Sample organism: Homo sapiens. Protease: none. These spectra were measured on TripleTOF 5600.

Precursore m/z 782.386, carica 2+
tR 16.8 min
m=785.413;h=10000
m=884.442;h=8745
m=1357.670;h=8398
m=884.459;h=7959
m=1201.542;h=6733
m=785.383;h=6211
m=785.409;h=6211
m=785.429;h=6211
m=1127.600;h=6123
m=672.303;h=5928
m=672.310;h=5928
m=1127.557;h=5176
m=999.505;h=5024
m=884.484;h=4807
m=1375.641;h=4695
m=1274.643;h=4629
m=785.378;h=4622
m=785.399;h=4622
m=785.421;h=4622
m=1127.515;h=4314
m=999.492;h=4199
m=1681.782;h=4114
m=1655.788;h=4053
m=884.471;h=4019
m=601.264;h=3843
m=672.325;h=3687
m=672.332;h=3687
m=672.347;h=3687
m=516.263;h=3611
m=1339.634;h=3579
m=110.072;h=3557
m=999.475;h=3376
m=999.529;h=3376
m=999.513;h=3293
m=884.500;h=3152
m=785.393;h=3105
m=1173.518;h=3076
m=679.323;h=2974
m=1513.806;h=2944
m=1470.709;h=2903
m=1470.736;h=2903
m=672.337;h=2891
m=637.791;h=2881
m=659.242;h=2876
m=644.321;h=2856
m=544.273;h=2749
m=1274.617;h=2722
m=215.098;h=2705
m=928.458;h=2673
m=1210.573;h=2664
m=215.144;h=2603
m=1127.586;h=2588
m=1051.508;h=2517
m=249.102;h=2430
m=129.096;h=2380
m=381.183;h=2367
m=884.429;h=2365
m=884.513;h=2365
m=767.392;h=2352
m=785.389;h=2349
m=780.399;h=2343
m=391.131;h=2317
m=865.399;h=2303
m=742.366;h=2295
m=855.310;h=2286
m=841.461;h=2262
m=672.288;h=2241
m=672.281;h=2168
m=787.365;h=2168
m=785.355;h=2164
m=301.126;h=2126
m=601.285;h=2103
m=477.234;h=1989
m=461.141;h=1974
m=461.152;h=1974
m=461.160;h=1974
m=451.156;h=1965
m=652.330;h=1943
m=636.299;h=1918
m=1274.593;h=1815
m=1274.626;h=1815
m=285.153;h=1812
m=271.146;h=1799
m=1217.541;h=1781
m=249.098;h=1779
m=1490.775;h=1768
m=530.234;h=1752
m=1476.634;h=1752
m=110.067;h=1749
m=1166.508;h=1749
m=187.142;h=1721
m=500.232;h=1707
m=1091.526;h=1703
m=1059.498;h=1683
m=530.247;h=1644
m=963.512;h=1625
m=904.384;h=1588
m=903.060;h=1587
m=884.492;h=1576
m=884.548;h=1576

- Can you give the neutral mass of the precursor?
  M = (m/z − 1.00728) × 2 = 1562.757 Da.

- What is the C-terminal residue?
  G, glycine.

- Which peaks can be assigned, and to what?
  b13-H2O: 1357.670
b9: 884.459
b7: 672.310
b11: 1127.557
b13: 1375.641
b10: 999.492
b6: 601.264
a5: 516.263
immonium H: 110.072
b8: 785.393
b13-H2O(2+): 679.323
b14-H2O: 1470.709
b12(2+): 637.791
a7: 644.321
b5: 544.273
b12-CH4SO: 1210.573
b4: 381.183
b8-H2O: 767.392
DQM[Oxidation] internal: 391.131
b12: 1274.593
y11-NH3: 1166.508
b10(2+): 500.232
y9: 963.512

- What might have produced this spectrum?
  AATHYGAIVDQM[Oxidation]TLG, 99%

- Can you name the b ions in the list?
  b4, b5, b6, b7, b8, b9, b10, b11, b12 and b13.

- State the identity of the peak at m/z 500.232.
  Ion b10(2+) is the peak at m/z 500.232: the first 10 residues (AATHYGAIVD), charge 2+.

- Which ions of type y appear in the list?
  y9.

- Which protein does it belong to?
  Lysosomal alpha-mannosidase (MAN2B1, O00754), residues 161 to 175.